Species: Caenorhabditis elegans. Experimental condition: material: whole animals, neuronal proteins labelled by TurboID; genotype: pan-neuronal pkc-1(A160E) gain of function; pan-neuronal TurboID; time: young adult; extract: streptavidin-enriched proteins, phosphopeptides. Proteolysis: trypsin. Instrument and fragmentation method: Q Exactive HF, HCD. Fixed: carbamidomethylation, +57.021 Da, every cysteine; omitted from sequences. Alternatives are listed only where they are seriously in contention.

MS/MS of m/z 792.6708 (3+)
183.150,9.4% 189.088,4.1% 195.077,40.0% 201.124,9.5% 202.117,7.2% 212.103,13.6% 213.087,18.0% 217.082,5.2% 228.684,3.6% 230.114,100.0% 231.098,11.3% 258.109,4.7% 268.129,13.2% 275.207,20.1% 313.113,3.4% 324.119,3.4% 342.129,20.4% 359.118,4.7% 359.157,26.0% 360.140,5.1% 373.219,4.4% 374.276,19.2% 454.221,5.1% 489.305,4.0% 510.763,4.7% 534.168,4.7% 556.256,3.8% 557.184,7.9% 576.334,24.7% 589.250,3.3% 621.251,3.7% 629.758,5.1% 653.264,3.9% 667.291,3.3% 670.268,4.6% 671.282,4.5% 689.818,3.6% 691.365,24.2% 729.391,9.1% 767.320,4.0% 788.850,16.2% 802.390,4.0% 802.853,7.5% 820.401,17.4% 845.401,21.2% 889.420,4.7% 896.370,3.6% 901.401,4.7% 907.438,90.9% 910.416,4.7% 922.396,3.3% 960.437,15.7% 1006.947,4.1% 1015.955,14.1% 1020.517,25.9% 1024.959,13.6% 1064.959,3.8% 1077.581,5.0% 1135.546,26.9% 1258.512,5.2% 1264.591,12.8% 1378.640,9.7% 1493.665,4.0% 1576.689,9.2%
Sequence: TQETELT(ph)DNEDISEDSDVKK, probability 0.99
Modified residues: phosphorylation on T7
Calculated monoisotopic mass: 2374.9901 Da
Mass error: +0.2 ppm
Intensity explained: 78%
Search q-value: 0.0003
Protein's organism: Caenorhabditis elegans
Peak assignments: 189.09 int SE-CO | 201.12 int IS | 202.12 a2+ | 212.10 b2-H2O+ | 213.09 b2-NH3+ | 217.08 int SE | 230.11 b2+ | 231.10 int ET | 258.11 int QE | 275.21 y2+ | 342.13 b3-NH3+ | 359.12 int DNE | 359.16 b3+ | 360.14 int ETE | 374.28 y3+ | 454.22 y8++ | 489.31 y4+ | 510.76 y9++ | 576.33 y5+ | 589.25 b5+ | 689.82 y12++ | 691.37 y6+ | 788.85 y14-H3PO4++ | 802.39 y7-H2O+ | 820.40 y7+ | 845.40 y15-H3PO4++ | 889.42 y8-H2O+ | 907.44 y8+ | 960.44 y17-H3PO4++ | 1020.52 y9+ | 1024.96 y18-H3PO4++ | 1064.96 y18-H2O++ | 1135.55 y10+ | 1258.51 b11-H3PO4+ | 1264.59 y11+ | 1378.64 y12+ | 1493.67 y13+ | 1576.69 y14-H3PO4+